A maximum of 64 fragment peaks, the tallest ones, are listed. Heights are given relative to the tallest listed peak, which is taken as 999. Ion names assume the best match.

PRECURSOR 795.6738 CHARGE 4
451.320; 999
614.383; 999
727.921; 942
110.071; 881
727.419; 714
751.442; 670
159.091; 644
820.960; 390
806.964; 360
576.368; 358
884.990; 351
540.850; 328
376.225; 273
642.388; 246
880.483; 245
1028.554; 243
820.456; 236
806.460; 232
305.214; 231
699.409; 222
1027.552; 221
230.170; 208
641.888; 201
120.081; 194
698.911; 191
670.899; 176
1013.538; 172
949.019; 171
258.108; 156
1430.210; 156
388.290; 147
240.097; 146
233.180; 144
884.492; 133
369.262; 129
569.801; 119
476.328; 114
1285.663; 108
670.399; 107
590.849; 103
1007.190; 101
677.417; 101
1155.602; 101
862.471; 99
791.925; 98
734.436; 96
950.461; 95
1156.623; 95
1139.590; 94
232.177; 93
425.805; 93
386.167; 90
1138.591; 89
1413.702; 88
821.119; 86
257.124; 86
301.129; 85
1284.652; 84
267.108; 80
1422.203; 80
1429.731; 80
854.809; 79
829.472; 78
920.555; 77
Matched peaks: 451.320 y1, 614.383 y2, 751.442 y3, 376.225 y3++, 880.483 y4, 1027.552 y5, 1155.602 y6, 1284.652 y7, 369.262 b1++, 425.805 b2++, 476.328 b3++, 540.850 b4++, 576.368 b5++, 641.888 b6++, 670.399 b7++, 698.911 b8++, 727.419 b9++, 820.456 b10++, 884.492 b11++, 862.471 y4-H2O, 1138.591 y6-NH3, 569.801 y6-NH3++, 240.097 int. QE-H2O, 257.124 int. QQ, 258.108 int. QE, 267.108 int. EH, 301.129 int. HY, 386.167 int. QQE, 110.071 imm H, 120.081 imm F, 159.091 imm W, 305.214 tag ion, 642.388 b6++ iso1, 699.409 b8++ iso1, 727.921 b9++ iso1, 820.960 b10++ iso1, 1028.554 y5 iso1, 1139.590 y6-NH3 iso1, 1285.663 y7 iso1
Candidate sequences:
* [TMTpro]-K[TMTpro]LTEAMGGGWQQEQFEHYK[TMTpro] [near certain]
Mods: a TMTpro tag on the N-terminus, a TMTpro tag on K1 and a TMTpro tag on K19
Elemental formula: C125[13C]21H222N30[15N]6O40S
Error: -1.0 ppm
Bond coverage: 18 of 18
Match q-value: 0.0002
Source protein: Switch-associated protein 70 (SWAP70, Q9UH65)
Residues: 145-163
Precursor neutral mass: 3178.666 Da

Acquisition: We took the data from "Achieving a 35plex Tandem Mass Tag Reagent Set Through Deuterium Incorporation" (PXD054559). The sample was taken from Homo sapiens. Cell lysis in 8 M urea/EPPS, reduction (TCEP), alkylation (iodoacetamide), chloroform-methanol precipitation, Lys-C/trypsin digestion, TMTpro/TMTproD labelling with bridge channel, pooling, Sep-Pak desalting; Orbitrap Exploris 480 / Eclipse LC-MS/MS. The sample: material: cells. Peptides were generated by digestion with trypsin. Precursor fragmentation: HCD.